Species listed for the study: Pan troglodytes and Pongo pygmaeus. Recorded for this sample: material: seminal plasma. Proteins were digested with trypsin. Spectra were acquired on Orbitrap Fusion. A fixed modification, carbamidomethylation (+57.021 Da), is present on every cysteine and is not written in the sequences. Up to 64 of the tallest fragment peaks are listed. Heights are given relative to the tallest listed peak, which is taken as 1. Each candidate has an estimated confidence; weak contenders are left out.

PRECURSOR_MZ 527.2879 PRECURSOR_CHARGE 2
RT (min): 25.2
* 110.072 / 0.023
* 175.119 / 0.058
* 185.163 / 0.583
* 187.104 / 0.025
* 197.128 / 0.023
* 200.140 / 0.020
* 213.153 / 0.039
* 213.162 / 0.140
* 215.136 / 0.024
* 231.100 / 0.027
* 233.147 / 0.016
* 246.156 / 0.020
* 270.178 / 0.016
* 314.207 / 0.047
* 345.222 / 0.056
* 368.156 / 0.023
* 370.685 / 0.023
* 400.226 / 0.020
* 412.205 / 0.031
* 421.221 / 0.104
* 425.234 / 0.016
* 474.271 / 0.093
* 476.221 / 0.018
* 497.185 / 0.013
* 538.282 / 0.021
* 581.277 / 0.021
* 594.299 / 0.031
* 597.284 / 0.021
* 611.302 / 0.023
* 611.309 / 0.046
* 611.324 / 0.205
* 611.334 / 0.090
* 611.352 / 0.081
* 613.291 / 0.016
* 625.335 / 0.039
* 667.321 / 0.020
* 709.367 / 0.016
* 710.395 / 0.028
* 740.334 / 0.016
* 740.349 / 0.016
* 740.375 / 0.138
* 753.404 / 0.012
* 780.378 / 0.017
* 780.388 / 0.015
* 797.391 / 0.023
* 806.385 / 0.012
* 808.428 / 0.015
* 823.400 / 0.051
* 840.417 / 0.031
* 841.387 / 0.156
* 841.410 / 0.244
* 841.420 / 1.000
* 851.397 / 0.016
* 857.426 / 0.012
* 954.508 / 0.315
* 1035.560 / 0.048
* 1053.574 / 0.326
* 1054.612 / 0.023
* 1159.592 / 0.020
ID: VITEHEVAR (near certain, 99%)
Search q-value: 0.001; Organism: Pongo pygmaeus; Peptide ends: one end was not made by the enzyme; Order not shown by the fragments: none
What each peak is:
* 110.072 / 0.023 "Imm-H"
* 175.119 / 0.058 "y_1"
* 185.163 / 0.583 "a_2"
* 187.104 / 0.025 "?"
* 197.128 / 0.023 "?"
* 200.140 / 0.020 "?"
* 213.153 / 0.039 "?"
* 213.162 / 0.140 "b_2"
* 215.136 / 0.024 "?"
* 231.100 / 0.027 "TE internal"
* 233.147 / 0.016 "?"
* 246.156 / 0.020 "y_2"
* 270.178 / 0.016 "?"
* 314.207 / 0.047 "b_3"
* 345.222 / 0.056 "y_3"
* 368.156 / 0.023 "TEH internal"
* 370.685 / 0.023 "y_6²⁺"
* 400.226 / 0.020 "?"
* 412.205 / 0.031 "y_7-H2O²⁺"
* 421.221 / 0.104 "?"
* 425.234 / 0.016 "b_4-H2O"
* 474.271 / 0.093 "y_4"
* 476.221 / 0.018 "?"
* 497.185 / 0.013 "?"
* 538.282 / 0.021 "?"
* 581.277 / 0.021 "?"
* 594.299 / 0.031 "y_5-NH3"
* 597.284 / 0.021 "?"
* 611.302 / 0.023 "?"
* 611.309 / 0.046 "?"
* 611.324 / 0.205 "y_5"
* 611.334 / 0.090 "?"
* 611.352 / 0.081 "?"
* 613.291 / 0.016 "?"
* 625.335 / 0.039 "?"
* 667.321 / 0.020 "?"
* 709.367 / 0.016 "?"
* 710.395 / 0.028 "?"
* 740.334 / 0.016 "?"
* 740.349 / 0.016 "?"
* 740.375 / 0.138 "y_6"
* 753.404 / 0.012 "?"
* 780.378 / 0.017 "?"
* 780.388 / 0.015 "?"
* 797.391 / 0.023 "?"
* 806.385 / 0.012 "?"
* 808.428 / 0.015 "b_7"
* 823.400 / 0.051 "y_7-H2O"
* 840.417 / 0.031 "?"
* 841.387 / 0.156 "?"
* 841.410 / 0.244 "?"
* 841.420 / 1.000 "y_7"
* 851.397 / 0.016 "?"
* 857.426 / 0.012 "?"
* 954.508 / 0.315 "y_8"
* 1035.560 / 0.048 "?"
* 1053.574 / 0.326 "precursor"
* 1054.612 / 0.023 "?"
* 1159.592 / 0.020 "?"